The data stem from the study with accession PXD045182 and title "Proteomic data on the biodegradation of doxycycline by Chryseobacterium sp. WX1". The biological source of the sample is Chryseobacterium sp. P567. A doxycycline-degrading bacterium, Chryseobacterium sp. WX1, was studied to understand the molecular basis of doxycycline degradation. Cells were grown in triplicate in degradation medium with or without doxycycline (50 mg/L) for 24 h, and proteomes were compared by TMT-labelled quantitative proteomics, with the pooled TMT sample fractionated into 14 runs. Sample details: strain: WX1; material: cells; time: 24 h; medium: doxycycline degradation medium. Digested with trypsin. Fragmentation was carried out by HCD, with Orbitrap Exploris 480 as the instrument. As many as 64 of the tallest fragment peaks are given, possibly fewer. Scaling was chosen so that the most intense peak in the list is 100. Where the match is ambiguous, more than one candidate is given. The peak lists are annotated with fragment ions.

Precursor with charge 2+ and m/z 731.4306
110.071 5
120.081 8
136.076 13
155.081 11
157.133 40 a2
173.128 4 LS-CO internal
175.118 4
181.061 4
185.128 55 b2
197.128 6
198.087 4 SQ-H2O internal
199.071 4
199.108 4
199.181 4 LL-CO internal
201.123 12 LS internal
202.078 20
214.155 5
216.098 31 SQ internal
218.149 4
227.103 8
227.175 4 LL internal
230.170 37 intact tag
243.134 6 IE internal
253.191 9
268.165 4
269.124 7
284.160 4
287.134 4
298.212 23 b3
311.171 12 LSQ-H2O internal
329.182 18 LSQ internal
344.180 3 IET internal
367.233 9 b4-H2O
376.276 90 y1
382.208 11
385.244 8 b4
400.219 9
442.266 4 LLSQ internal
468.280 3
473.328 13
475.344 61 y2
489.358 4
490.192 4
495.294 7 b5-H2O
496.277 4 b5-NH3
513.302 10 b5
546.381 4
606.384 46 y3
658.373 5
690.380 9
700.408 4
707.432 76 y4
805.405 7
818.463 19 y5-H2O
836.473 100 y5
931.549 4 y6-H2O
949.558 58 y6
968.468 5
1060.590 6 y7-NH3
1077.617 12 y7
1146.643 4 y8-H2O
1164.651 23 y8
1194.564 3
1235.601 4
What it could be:
1) ALLSQIETMVK[TMT6plex] (confidence 99%)
PTMs: a TMT 6/10/11-plex tag on K11
Chemical formula: C62[13C]4H117N14[15N]O19S
Monoisotopic mass: 1460.8475 Da
Precursor mass error: -0.6 ppm
Share of listed intensity explained: 79%
Bonds covered: 9 of 10
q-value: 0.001
Precursor neutral mass: 1460.847 Da